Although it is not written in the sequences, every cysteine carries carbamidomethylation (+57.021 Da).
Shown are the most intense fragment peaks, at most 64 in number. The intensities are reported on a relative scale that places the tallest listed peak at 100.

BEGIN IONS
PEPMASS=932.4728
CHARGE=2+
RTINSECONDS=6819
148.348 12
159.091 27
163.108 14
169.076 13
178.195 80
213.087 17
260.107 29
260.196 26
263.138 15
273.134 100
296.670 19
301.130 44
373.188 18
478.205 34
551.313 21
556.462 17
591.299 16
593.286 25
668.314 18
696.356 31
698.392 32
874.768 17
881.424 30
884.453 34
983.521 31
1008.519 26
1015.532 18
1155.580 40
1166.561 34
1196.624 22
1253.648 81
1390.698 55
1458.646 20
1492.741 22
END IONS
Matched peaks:
m/z 260.20: y2 +LK
m/z 551.31: y5 +SGF
m/z 698.39: y6 +F
m/z 884.45: y8 +AD
m/z 983.52: y9 +V
m/z 1196.62: y11 +NV
m/z 1253.65: y12 +G
m/z 1390.70: y13 +H
m/z 260.11: b3 +GAM
m/z 373.19: b4 +L
m/z 668.31: b7 +THG
m/z 881.42: b9 +NV
m/z 1166.56: b12 +VAD
m/z 593.29: b6-H2O
Ranked matches: {"GAMLTHGNVVADFSGFLK": 0.99}
Mods: none
Formula: C84H130N22O24S
Calculated mass: 1862.9349 Da
Precursor error: -2.1 ppm
Share of listed intensity explained: 44%
Bonds covered: 10 of 17
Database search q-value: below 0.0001
Protein: Long-chain-fatty-acid--CoA ligase 6 (ACSL6, Q9UKU0)
Protein's organism: Homo sapiens
Residues the ladder does not order: G1-M3, N8-V9, A11-D12, S14-F16, L17-K18

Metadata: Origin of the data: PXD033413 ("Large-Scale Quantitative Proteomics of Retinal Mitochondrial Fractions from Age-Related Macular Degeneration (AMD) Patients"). The sample was obtained from Homo sapiens. The sample: material: retinal pigment epithelium, organelle-enriched fraction; clinical group: early AMD (Minnesota Grading System stage 2). Digest: trypsin. Instrument: Orbitrap Fusion Lumos.